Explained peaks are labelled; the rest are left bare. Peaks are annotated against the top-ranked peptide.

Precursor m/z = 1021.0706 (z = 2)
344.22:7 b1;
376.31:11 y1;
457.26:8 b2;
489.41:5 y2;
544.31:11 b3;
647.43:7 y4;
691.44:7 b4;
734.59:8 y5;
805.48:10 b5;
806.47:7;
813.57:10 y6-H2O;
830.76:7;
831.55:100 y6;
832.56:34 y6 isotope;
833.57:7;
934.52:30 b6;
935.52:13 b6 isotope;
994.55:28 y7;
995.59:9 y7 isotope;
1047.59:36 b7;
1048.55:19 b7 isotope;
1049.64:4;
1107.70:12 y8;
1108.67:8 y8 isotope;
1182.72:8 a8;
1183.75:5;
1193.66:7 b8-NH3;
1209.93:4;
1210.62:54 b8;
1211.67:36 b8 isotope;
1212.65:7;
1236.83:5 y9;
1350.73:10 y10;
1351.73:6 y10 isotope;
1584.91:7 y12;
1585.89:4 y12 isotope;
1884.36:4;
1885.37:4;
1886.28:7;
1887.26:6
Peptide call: (tmt)-NLSFNELYPSGTLK(tmt)
Reliability: secure
Mods: a TMT 6/10/11-plex tag on the N-terminus and a TMT 6/10/11-plex tag on K14
Elemental formula: C88[13C]8H151N19[15N]2O27
Theoretical neutral mass: 2040.1297 Da
Precursor error: -1.5 ppm
Explained intensity: 89%
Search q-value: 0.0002
From protein: Protein ELYS (AHCTF1, Q8WYP5)
Residues: 1539-1552
Measured neutral mass: 2040.127 Da

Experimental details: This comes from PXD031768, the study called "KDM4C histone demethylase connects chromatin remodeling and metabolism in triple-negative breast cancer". Sample source (organism): Homo sapiens. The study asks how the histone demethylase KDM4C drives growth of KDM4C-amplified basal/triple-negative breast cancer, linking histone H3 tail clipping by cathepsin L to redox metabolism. Digestion protease: trypsin. Peptides were fragmented with CID and the spectra were recorded on LTQ Orbitrap Velos. Fragment m/z values are accurate only to about 0.5.